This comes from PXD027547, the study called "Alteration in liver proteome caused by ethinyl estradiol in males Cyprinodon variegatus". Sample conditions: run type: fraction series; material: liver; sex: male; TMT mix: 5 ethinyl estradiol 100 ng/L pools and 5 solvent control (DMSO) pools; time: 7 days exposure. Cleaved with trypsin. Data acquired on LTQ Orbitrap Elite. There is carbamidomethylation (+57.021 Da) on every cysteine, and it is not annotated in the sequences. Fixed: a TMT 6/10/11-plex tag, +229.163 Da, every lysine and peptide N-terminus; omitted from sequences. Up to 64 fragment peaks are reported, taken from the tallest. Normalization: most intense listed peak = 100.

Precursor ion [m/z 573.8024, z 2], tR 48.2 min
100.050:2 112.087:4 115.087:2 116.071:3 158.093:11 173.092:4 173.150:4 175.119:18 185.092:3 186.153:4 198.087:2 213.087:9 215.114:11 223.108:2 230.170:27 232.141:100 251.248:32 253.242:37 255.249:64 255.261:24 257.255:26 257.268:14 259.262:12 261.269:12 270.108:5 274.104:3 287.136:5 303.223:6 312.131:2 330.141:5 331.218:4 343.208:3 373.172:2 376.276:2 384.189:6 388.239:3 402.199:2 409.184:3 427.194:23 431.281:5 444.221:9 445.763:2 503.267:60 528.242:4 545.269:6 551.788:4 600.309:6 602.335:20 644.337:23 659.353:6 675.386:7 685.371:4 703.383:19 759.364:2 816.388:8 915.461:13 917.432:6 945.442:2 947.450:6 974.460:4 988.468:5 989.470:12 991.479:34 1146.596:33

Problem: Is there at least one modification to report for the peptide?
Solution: Nope.

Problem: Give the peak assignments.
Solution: 112.087 R-NH3 immonium | 158.093 y1-NH3 | 175.119 y1 | 185.092 internal PD-CO | 213.087 internal PD | 215.114 y2-NH3 | 230.170 intact tag | 232.141 y2 | 270.108 internal PDG | 303.223 a1 | 330.141 y3-NH3 | 331.218 b1 | 373.172 internal GDVT | 388.239 b2 | 427.194 y4-NH3 | 444.221 y4 | 503.267 b3 | 528.242 y5-NH3 | 545.269 y5 | 602.335 b4 | 644.337 y6 | 675.386 a5 | 685.371 b5-H2O | 703.383 b5 | 759.364 y7 | 816.388 y8 | 915.461 b7 | 1146.596 p

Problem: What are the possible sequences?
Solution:
1) TGDVTPDGR 0.99

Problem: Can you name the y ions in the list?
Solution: y1, y2, y4, y5, y6, y7 and y8.

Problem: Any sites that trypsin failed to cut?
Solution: Zero missed sites.

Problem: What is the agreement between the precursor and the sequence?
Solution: The expected m/z is 573.8013, making the error +2.0 ppm.

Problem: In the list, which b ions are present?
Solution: b1, b2, b3, b4, b5 and b7.